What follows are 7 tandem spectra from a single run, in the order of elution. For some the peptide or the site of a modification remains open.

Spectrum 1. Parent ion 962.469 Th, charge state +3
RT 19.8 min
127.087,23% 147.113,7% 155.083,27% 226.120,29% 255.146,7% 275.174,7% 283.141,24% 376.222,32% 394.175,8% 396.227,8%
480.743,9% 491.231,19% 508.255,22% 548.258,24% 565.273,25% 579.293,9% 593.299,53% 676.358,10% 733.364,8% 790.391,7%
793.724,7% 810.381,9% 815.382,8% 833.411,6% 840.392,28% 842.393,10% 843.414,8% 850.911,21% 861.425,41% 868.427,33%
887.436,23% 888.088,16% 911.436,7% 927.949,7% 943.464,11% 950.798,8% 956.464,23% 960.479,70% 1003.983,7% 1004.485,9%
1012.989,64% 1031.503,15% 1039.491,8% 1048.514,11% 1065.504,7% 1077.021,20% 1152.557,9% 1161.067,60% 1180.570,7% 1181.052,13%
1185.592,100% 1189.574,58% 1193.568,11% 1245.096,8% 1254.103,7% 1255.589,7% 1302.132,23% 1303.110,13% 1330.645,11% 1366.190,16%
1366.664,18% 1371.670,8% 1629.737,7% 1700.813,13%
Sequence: GPAGPQGPAGAP[Oxidation]GPKGNSGEPGAP[Oxidation]GNKGDTGAK [likely]
Fragment matches:
a2: 127.087
y1: 147.113
b2: 155.083
b3: 226.120
a4: 255.146
y3: 275.174
b4: 283.141
y4: 376.222
internal P[Oxidation]GPK: 396.227
y10²⁺: 480.743
b6-NH3: 491.231
b6: 508.255
b7: 565.273
y13²⁺: 593.299
y7: 676.358
b9: 733.364
b10: 790.391
y18²⁺: 815.382
b20-NH3²⁺: 842.393
b11-H2O: 843.414
b20²⁺: 850.911
b11: 861.425
y30³⁺: 887.436
b22²⁺: 927.949
y10-NH3: 943.464
y21²⁺: 956.464
y10: 960.479
y22-H2O²⁺: 1003.983
y22-NH3²⁺: 1004.485
y22²⁺: 1012.989
b13: 1031.503
b25-H2O²⁺: 1039.491
y24²⁺: 1077.021
y26-NH3²⁺: 1152.557
y26²⁺: 1161.067
y27-H2O²⁺: 1180.570
y27-NH3²⁺: 1181.052
y13: 1185.592
y27²⁺: 1189.574
y28-NH3²⁺: 1245.096
b29²⁺: 1255.589
y29²⁺: 1302.132
y30²⁺: 1330.645
y15: 1371.670
y18: 1629.737
b20: 1700.813

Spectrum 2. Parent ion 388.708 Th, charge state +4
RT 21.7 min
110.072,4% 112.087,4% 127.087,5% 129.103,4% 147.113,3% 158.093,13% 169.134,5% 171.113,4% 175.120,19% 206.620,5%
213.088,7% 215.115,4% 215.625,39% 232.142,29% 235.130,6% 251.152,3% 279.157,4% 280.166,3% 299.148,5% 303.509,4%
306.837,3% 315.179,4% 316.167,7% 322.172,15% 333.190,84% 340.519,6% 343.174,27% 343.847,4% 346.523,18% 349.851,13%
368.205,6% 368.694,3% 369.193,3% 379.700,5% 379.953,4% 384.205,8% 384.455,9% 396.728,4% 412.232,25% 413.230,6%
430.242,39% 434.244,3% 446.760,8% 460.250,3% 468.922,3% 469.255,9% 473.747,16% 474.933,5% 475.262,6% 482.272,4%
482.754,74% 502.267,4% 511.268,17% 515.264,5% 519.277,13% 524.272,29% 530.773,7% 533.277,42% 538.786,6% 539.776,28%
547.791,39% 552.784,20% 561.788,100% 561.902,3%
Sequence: [Delta:H(2)C(2)]-EGIRGPRGDTGPTGR [probable]
Fragment matches:
immonium R-NH3: 112.087
y1-NH3: 158.093
internal GI: 171.113
y1: 175.120
y4-H2O²⁺: 206.620
b2: 213.088
y2-NH3: 215.115
y4²⁺: 215.625
y2: 232.142
y5-H2O²⁺: 235.130
y3-H2O: 315.179
b9³⁺: 322.172
y3: 333.190
internal GPRG: 368.205
precursor-H2O⁴⁺: 384.205
precursor-NH3⁴⁺: 384.455
b7²⁺: 396.728
y4-H2O: 412.232
y4: 430.242
y5-H2O: 469.255
b9-H2O²⁺: 473.747
b4: 482.272
b9²⁺: 482.754
b10-H2O²⁺: 524.272
b10²⁺: 533.277
b11-H2O²⁺: 552.784
b11²⁺: 561.788

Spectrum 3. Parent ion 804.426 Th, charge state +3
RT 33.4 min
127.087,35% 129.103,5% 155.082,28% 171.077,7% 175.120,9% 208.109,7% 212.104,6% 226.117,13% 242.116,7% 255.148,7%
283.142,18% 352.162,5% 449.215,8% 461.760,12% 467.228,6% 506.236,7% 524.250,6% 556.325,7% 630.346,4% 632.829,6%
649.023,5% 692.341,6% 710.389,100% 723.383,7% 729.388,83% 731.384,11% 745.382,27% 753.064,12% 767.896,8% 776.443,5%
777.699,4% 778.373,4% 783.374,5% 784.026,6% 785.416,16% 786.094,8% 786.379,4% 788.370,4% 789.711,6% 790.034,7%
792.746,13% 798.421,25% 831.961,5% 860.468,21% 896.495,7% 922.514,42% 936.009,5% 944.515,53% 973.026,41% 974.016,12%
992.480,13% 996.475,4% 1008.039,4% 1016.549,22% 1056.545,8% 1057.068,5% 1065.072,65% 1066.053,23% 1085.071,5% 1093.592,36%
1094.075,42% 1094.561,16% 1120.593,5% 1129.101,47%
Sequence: GPAGPSGPAGKDGRNGLP[Oxidation]GPVGPAGVR [likely]
Fragment matches:
a2: 127.087
b2: 155.082
internal P[Oxidation]G: 171.077
y1: 175.120
b3-H2O: 208.109
b3: 226.117
internal GPS: 242.116
a4: 255.148
b4: 283.142
b6-H2O: 449.215
y10²⁺: 461.760
b6: 467.228
b7-H2O: 506.236
b7: 524.250
y6: 556.325
b9: 692.341
y15²⁺: 710.389
y24³⁺: 729.388
b17²⁺: 745.382
y25³⁺: 753.064
y26³⁺: 785.416
precursor-H2O³⁺: 798.421
y17²⁺: 831.961
y18²⁺: 860.468
y10: 922.514
y20-NH3²⁺: 936.009
y20²⁺: 944.515
y21²⁺: 973.026
b12: 992.480
y22-NH3²⁺: 1008.039
y22²⁺: 1016.549
y23-NH3²⁺: 1056.545
y23²⁺: 1065.072
y24-NH3²⁺: 1085.071
y24²⁺: 1093.592
y25-NH3²⁺: 1120.593
y25²⁺: 1129.101

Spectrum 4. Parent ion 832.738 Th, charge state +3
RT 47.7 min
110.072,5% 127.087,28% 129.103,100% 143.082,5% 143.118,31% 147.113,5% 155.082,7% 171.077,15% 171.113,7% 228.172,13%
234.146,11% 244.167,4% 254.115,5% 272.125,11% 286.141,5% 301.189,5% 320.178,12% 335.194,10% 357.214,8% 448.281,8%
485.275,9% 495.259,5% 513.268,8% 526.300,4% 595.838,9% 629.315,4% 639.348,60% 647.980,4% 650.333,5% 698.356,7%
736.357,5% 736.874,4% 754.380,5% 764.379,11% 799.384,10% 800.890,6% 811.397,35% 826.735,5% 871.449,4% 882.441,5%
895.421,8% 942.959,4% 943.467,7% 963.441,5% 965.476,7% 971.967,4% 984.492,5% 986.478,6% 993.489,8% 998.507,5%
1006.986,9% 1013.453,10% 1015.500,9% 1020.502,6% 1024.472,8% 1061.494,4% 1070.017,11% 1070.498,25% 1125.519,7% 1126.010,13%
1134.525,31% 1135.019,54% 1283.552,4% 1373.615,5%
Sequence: VKELTERLEDEEEMNSDLTSK picked at isotope +1 [confident]
Fragment matches:
y1-H2O: 129.103
y1: 147.113
b2: 228.172
y2: 234.146
y3: 335.194
b3: 357.214
y4: 448.281
y6: 650.333
y7: 764.379
y20³⁺: 799.384
b13²⁺: 800.890
precursor-NH3³⁺: 826.735
y8: 895.421
y17²⁺: 1013.453
y9: 1024.472
y18-NH3²⁺: 1061.494
y19-H2O²⁺: 1125.519
y19-NH3²⁺: 1126.010
y19²⁺: 1134.525
y19²⁺ isotope: 1135.019

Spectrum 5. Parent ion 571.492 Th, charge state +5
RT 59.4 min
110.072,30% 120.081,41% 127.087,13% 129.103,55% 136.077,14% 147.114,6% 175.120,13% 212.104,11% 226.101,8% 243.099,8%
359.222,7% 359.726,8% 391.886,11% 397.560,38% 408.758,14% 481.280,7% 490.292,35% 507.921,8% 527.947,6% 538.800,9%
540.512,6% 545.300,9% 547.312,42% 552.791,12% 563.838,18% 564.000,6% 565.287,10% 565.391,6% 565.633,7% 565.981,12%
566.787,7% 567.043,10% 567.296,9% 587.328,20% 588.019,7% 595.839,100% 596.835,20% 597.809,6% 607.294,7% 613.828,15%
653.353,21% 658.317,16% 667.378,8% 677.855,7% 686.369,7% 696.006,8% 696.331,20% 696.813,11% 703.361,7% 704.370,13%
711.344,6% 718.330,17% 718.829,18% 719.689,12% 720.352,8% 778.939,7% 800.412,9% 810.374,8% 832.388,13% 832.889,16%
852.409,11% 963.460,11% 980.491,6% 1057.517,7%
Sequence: [Delta:H(2)C(2)]-TDLNHENLKGGDDLDPNYVLSSRVR [possible]
Fragment matches:
immonium H: 110.072
immonium Y: 136.077
y1: 175.120
internal PN: 212.104
b2: 243.099
y6²⁺: 359.222
y10³⁺: 397.560
y7²⁺: 408.758
y8-H2O²⁺: 481.280
y8²⁺: 490.292
y9-NH3²⁺: 538.800
y9²⁺: 547.312
y5-NH3: 587.328
y10²⁺: 595.839
b5: 607.294
y11²⁺: 653.353
b13²⁺: 718.330
b13²⁺ isotope: 718.829
b15²⁺: 832.388
b15²⁺ isotope: 832.889
b8: 963.460

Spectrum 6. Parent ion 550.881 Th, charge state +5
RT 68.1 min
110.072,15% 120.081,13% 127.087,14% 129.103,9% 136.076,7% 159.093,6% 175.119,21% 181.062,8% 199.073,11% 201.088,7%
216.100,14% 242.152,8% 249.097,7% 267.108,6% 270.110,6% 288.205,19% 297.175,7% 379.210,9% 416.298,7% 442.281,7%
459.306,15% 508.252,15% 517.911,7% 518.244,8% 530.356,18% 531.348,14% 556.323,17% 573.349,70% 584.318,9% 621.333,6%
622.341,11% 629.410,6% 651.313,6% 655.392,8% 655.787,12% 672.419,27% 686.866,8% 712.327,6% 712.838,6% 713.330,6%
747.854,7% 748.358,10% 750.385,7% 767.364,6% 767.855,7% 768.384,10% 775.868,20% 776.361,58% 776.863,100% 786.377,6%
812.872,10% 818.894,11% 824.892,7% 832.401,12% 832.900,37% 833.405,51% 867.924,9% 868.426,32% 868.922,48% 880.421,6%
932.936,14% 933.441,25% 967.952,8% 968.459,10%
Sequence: IQHELEEAEERADIAESQVNK[Carbamyl]LR [probable]
Fragment matches:
immonium H: 110.072
y1: 175.119
b2: 242.152
y2: 288.205
b3: 379.210
y3-NH3: 442.281
y3: 459.306
b4: 508.252
y4-NH3: 556.323
y4: 573.349
b5: 621.333
y5-NH3: 655.392
y5: 672.419
b6: 750.385
b13²⁺: 775.868
b14²⁺: 832.401
b15²⁺: 867.924
b8-NH3: 933.441

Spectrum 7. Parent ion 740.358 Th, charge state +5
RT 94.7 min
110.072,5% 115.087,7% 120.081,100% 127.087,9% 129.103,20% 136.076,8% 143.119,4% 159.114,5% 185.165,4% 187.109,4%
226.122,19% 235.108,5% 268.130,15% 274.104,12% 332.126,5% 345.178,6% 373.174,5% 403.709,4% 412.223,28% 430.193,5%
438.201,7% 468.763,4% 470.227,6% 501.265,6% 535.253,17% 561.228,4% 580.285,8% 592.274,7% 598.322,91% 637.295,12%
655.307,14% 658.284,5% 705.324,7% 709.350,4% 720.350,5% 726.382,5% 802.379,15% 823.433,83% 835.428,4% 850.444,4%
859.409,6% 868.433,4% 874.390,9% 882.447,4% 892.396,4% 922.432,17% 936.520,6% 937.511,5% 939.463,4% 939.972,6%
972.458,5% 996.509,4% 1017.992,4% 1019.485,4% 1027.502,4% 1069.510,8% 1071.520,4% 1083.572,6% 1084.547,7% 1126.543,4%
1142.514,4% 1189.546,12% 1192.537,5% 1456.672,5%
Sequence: TGDVGPAGPP[Oxidation]GPP[Oxidation]GP[Oxidation]PGP[Oxidation]PGPPSGGFDFSFLPQPPQEK [unlikely]; or TGDVGPAGP[Oxidation]PGPP[Oxidation]GPP[Oxidation]GP[Oxidation]PGPPSGGFDFSFLPQPPQEK [unlikely]; or TGDVGPAGP[Oxidation]PGPP[Oxidation]GP[Oxidation]PGPP[Oxidation]GPPSGGFDFSFLPQPPQEK [unlikely]
The doubt is over which residue is modified.
Fragment matches (first sequence):
immonium F: 120.081
y1-H2O: 129.103
internal PQ: 226.122
internal FS: 235.108
internal GPP[Oxidation]: 268.130
b3: 274.104
a4: 345.178
b4: 373.174
y7-NH3²⁺: 403.709
y7²⁺: 412.223
b5: 430.193
internal P[Oxidation]GPP[Oxidation]G: 438.201
y8²⁺: 468.763
y4: 501.265
internal PP[Oxidation]GPP[Oxidation]G: 535.253
y5: 598.322
b8-H2O: 637.295
b8: 655.307
y6-NH3: 709.350
y6: 726.382
y7: 823.433
b11: 922.432
y8: 936.520
y17²⁺: 939.463
y17²⁺ isotope: 939.972
b12: 1019.485
b14: 1189.546
b17: 1456.672

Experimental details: Species in the dataset: Anolis carolinensis and Pogona vitticeps. Recorded for this sample: material: back skin. Digestion protease: trypsin. MS instrument: Orbitrap Exploris 480 | fragmentation: HCD.